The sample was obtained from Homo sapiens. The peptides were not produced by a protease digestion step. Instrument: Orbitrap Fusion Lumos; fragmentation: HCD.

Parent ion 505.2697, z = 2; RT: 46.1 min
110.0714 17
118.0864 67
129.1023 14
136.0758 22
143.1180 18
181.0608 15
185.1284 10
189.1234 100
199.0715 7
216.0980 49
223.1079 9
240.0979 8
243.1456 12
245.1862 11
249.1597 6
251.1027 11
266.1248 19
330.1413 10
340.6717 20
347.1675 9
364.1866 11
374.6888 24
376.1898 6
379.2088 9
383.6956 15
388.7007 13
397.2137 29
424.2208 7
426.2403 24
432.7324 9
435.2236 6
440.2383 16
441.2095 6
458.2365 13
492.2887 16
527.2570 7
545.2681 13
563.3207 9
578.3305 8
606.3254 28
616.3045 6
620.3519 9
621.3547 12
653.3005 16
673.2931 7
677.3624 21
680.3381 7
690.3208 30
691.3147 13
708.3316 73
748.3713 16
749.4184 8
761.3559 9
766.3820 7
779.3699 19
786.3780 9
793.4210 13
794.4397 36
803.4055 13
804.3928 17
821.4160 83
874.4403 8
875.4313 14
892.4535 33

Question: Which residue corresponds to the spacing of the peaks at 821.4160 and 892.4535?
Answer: It works out to 71.0375, which fits alanine (A) (residue mass 71.0371).

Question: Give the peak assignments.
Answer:
118.09,y1
189.12,y2
794.44,y7
216.10,b2
330.14,b3
458.24,b4
545.27,b5
708.33,b6
821.42,b7
892.45,b8
199.07,b2-NH3
441.21,b4-NH3
527.26,b5-H2O
690.32,b6-H2O
803.41,b7-H2O
804.39,b7-NH3
874.44,b8-H2O
875.43,b8-NH3
680.34,a6
793.42,a7
185.13,internal LA
223.11,internal SY-CO
243.15,internal NK
251.10,internal SY
364.19,internal SYL
435.22,internal SYLA
136.08,Y immonium

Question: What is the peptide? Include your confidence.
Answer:
1) SQNKSYLAV	secure

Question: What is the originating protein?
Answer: U3 small nucleolar RNA-associated protein NOL7 (NOL7, Q9UMY1), residues 167 to 175.

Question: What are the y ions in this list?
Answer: y1, y2 and y7.